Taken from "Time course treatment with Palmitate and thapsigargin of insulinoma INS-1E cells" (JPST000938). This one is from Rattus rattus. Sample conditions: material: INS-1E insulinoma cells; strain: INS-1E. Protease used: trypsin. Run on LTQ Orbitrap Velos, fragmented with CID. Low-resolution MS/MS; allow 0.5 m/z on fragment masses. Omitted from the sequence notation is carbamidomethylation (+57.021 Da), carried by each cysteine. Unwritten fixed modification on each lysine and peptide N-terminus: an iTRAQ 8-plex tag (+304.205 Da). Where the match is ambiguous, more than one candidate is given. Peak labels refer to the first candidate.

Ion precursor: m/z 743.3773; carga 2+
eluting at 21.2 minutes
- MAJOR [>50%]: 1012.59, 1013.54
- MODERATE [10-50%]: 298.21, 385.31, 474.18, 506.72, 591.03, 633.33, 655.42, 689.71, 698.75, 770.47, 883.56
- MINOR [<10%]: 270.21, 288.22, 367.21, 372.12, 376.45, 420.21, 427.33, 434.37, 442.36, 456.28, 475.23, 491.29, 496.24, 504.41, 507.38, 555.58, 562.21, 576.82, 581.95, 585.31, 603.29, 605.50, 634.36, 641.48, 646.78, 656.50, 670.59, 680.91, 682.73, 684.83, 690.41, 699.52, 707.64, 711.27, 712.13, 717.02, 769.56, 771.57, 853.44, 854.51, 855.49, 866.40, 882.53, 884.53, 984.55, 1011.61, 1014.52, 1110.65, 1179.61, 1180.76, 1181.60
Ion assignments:
- 474.18: y5
- 603.29: y6 +E
- 853.44: y8 +HL
- 427.33: y8^2+
- 1110.65: y10 +QE
- 504.41: b2 +AQ
- 633.33: b3 +E
- 770.47: b4 +H
- 883.56: b5 +L
- 1012.59: b6 +E
- 506.72: b6^2+
- 1180.76: b8 +PA
- 591.03: b8^2+
- 655.42: b9^2+ +E
- 288.22: y3-18
- 456.28: y5-18
- 585.31: y6-18
- 605.50: a3
- 984.55: a6
- 555.58: b7^2+ or y10^2+
- 475.23: y5 isotope
- 634.36: b3 isotope
- 771.57: b4 isotope
- 854.51: y8 isotope
- 884.53: b5 isotope
- 1013.54: b6 isotope
Shortlist: {"AQEHLEPAESA": "secure, 99%"}
Calculated mass: 1484.7414 Da | Intensity explained: 67% | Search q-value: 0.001 | Protein match: Ubiquinone biosynthesis O-methyltransferase, mitochondrial (Coq3, Q63159) | Measured neutral mass: 1484.740 Da | Stretches of unproven order: P7-A8, S10-A11